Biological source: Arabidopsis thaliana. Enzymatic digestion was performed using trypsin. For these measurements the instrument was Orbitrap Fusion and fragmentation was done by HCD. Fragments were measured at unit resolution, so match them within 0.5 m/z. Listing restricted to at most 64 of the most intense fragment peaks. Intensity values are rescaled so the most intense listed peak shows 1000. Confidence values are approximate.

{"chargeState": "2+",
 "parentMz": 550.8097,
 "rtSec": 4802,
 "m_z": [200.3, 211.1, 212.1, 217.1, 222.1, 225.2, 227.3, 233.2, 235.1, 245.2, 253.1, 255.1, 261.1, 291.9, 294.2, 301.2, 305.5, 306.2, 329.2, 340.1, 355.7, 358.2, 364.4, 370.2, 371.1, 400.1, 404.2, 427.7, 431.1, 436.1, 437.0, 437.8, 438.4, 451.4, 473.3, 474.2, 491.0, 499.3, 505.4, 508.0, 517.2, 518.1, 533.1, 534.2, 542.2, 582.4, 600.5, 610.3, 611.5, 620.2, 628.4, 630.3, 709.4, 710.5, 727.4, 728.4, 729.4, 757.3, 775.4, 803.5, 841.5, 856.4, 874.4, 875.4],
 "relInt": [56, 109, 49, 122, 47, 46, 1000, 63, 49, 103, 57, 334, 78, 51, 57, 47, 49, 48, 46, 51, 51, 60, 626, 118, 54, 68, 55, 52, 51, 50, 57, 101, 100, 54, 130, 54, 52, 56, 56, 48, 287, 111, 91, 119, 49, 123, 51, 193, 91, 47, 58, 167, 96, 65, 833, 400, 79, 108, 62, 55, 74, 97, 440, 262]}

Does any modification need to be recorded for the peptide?
No, there is none to report.

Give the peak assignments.
227.3 b2 | 255.1 y2 | 364.4 y6²⁺ | 370.2 y3 | 437.8 y7²⁺ | 499.3 y4-H2O | 517.2 y4 | 518.1 y4 iso1 | 630.3 y5 | 709.4 y6-H2O | 727.4 y6 | 728.4 y6 iso1 | 856.4 y7-H2O | 874.4 y7 | 875.4 y7 iso1

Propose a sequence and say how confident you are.
1. ILFPIFDHV (firm, 99%)

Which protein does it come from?
Brefeldin A-inhibited guanine nucleotide-exchange protein 5 (BIG5, F4IXW2), residues 1281 to 1289; it is shared, with other genes numbering 4.